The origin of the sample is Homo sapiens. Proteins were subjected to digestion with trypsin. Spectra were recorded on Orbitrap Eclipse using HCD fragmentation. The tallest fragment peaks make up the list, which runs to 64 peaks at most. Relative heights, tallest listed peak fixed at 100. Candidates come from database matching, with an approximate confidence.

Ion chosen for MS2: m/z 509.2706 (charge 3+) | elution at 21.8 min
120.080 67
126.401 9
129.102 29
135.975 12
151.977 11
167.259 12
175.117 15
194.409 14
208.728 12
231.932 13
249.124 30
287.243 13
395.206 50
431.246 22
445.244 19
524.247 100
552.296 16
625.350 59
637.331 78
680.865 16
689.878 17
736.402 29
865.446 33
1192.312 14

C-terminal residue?
R, arginine.

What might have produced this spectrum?
FEKQKEVIEGYR (very strong, 99%)

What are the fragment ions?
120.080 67 F immonium
126.401 9 unassigned
129.102 29 unassigned
135.975 12 unassigned
151.977 11 unassigned
167.259 12 unassigned
175.117 15 y1
194.409 14 unassigned
208.728 12 unassigned
231.932 13 unassigned
249.124 30 a2
287.243 13 unassigned
395.206 50 y3
431.246 22 unassigned
445.244 19 b7^2
524.247 100 y4
552.296 16 y9-H2O^2
625.350 59 y10^2
637.331 78 y5
680.865 16 y11-H2O^2
689.878 17 y11^2
736.402 29 y6
865.446 33 y7
1192.312 14 unassigned

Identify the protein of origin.
Transforming acidic coiled-coil-containing protein 3 (TACC3, Q9Y6A5), residues 729 to 740.

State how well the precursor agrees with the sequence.
From the calculated m/z, 509.2718, an error of -2.4 ppm follows.